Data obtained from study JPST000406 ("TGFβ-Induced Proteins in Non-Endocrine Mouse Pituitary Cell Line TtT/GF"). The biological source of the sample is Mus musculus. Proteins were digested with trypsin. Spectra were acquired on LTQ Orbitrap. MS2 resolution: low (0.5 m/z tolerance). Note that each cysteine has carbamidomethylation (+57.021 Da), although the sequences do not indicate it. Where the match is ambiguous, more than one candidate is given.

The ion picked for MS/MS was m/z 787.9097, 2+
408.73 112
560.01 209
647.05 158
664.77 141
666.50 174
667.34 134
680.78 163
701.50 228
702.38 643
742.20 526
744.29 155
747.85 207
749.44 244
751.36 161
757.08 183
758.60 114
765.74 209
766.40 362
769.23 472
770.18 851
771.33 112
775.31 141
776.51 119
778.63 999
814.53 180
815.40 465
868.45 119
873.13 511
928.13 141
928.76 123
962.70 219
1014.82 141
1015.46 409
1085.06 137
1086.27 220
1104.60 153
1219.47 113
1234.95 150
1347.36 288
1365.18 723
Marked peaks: 778.63 p-H2O++ | 702.38 y6+ | 742.20 b7-H2O+ | 873.13 b8+ | 815.40 y7+ | 1015.46 y9+ | 1347.36 b12-H2O+ | 1086.27 y10+ | 560.01 b5+ | 647.05 b6+ | 664.77 y12++ | 928.13 y8+
Peptide candidates:
1. DMLEASILDTYLGK(+6) [near certain]
Monoisotopic mass: 1573.8005 Da
Precursor mass error: +2.8 ppm
Backbone bonds with an ion: 6 of 13
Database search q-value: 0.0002
Order not fixed by the main ion series: D1-M2, L3-E4, D9-K14